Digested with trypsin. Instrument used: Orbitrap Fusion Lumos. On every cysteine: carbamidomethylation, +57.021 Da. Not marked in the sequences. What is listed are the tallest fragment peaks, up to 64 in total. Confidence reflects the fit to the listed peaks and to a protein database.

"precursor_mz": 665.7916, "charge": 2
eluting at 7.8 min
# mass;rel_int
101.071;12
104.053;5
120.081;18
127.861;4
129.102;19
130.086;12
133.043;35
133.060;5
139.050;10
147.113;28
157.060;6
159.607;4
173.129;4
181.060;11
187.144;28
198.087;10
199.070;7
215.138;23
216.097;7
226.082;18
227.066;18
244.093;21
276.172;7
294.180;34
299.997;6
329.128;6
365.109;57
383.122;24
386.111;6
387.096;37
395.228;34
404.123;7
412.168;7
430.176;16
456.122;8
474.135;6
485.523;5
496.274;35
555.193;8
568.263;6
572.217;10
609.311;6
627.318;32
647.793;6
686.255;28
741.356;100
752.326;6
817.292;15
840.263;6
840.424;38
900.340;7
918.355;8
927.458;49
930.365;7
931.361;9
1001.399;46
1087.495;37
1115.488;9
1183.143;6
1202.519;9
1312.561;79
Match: QDCSVNMTTFK
Probability: 0.99
Close rivals: none
Molecular formula: C54H87N15O20S2
Theoretical neutral mass: 1329.5693 Da
Mass error: -0.5 ppm
Cleavages seen: 10 of 10
Observed mass: 1329.569 Da
Order not fixed by the main ion series: none
Interpreted peaks:
147.113	y1
294.180	y2
395.228	y3
496.274	y4
627.318	y5
741.356	y6
840.424	y7
927.458	y8
1087.495	y9
1202.519	y10
244.093	b2
404.123	b3
129.102	y1-H2O
130.086	y1-NH3
276.172	y2-H2O
609.311	y5-H2O
226.082	b2-H2O
227.066	b2-NH3
386.111	b3-H2O
387.096	b3-NH3
474.135	b4-NH3
572.217	b5-H2O
686.255	b6-H2O
817.292	b7-H2O
918.355	b8-H2O
101.071	a1
216.097	a2
104.053	imm. M
120.081	imm. F
133.043	imm. C(cam)